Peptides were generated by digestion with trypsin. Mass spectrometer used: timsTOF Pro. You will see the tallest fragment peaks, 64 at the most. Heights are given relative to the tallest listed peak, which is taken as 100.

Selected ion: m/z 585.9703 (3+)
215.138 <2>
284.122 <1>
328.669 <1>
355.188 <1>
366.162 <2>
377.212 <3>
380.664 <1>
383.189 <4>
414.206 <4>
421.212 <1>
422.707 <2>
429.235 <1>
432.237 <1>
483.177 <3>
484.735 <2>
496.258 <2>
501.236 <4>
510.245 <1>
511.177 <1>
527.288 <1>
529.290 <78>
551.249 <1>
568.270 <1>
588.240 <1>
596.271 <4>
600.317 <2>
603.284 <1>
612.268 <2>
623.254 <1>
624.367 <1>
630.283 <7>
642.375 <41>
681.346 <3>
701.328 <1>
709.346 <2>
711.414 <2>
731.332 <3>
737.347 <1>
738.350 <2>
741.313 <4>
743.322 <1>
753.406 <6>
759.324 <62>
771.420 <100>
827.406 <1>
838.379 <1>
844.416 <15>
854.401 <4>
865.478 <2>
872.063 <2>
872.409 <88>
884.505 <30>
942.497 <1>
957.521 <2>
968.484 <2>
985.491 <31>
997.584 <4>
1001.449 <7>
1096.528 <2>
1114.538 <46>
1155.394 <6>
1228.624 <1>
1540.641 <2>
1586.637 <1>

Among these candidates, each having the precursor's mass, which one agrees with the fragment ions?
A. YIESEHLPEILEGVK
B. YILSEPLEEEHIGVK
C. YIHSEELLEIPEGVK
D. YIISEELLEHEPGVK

The answer is YIHSEELLEIPEGVK, option C.

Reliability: 99%
Interpreted peaks: 432.237 y_4+, 529.290 y_5+, 642.375 y_6+, 771.420 y_7+, 884.505 y_8+, 997.584 y_9+, 414.206 b_3+, 501.236 b_4+, 630.283 b_5+, 759.324 b_6+, 872.409 b_7+, 985.491 b_8+, 1114.538 b_9+, 624.367 y_6-H2O+, 753.406 y_7-H2O+, 377.212 y_7-H2O++, 612.268 b_5-H2O+, 741.313 b_6-H2O+, 854.401 b_7-H2O+, 1096.528 b_9-H2O+, 731.332 a_6+, 844.416 a_7+, 284.122 int. PEG, 383.189 int. PEGV, 483.177 int. HSEE